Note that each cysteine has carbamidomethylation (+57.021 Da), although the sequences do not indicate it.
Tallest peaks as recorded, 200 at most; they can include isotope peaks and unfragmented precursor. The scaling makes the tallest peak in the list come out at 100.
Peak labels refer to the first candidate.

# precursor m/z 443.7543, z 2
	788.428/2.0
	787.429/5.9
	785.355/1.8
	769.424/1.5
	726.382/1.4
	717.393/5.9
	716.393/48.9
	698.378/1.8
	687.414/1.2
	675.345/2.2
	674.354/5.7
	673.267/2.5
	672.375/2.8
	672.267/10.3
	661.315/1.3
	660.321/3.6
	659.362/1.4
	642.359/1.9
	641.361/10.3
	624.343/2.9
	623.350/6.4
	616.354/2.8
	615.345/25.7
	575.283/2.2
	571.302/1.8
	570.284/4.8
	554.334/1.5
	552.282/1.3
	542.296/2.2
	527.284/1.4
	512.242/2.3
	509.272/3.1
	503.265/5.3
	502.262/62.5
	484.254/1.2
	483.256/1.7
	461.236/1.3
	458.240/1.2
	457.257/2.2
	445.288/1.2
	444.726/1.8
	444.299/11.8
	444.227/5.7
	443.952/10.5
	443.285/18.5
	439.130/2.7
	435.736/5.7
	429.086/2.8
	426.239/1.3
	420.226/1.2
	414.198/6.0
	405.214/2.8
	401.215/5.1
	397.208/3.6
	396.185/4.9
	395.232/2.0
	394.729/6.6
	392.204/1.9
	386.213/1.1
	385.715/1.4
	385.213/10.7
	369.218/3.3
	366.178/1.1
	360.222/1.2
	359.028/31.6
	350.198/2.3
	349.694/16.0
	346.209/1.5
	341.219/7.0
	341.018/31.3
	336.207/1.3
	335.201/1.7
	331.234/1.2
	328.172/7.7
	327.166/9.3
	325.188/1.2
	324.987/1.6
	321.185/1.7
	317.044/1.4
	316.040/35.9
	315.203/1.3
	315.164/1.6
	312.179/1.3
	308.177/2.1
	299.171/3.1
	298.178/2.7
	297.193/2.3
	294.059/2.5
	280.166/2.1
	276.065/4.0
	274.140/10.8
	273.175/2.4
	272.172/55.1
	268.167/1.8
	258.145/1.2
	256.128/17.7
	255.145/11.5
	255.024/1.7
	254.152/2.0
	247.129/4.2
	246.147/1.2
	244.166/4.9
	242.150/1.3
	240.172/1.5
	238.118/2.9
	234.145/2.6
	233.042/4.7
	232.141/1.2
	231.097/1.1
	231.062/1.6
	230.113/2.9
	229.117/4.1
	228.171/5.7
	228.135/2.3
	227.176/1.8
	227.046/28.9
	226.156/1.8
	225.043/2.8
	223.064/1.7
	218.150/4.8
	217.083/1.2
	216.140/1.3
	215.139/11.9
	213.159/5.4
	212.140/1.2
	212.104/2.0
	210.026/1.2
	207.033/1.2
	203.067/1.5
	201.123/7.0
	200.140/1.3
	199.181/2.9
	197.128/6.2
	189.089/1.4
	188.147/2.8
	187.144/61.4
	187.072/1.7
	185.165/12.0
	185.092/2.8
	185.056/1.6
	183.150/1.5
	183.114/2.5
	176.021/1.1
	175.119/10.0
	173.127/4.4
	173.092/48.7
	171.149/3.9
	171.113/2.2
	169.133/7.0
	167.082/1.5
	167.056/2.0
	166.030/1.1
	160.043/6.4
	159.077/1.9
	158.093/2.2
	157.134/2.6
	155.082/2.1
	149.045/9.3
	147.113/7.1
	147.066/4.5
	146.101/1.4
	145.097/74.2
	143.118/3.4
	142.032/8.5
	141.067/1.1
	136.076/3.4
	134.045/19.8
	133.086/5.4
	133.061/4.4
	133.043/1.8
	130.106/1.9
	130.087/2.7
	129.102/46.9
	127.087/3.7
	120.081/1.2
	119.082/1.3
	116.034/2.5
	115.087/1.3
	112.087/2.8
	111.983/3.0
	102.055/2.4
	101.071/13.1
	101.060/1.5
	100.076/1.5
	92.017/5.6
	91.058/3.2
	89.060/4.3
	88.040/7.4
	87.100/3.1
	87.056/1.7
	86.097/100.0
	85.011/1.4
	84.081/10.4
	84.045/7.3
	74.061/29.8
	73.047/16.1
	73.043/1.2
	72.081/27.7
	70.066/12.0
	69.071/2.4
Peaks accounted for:
m/z 70.066: imm. P
m/z 72.081: imm. V
m/z 86.097: imm. L/I
m/z 87.100: imm. L/I 13C
m/z 112.087: imm. R-NH3
m/z 143.118: a2+
m/z 158.093: y1-NH3+
m/z 171.113: b2+
m/z 175.119: y1+
m/z 255.145: y2-NH3+
m/z 268.167: int. GLP
m/z 272.172: y2+
m/z 273.175: y2+ 13C
m/z 299.171: b6-H2O++
m/z 308.177: b3+
m/z 502.262: b5+
m/z 503.265: b5+ 13C
m/z 615.345: b6+
m/z 616.354: b6+ 13C
m/z 716.393: y6+
m/z 717.393: y6+ 13C
m/z 787.429: y7+
m/z 788.428: y7+ 13C
Suggested sequence: VAHHGLPR 60%

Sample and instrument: Species of origin: Homo sapiens. Proteolysis: trypsin. Mass spectrometer Q Exactive HF, fragmentation HCD.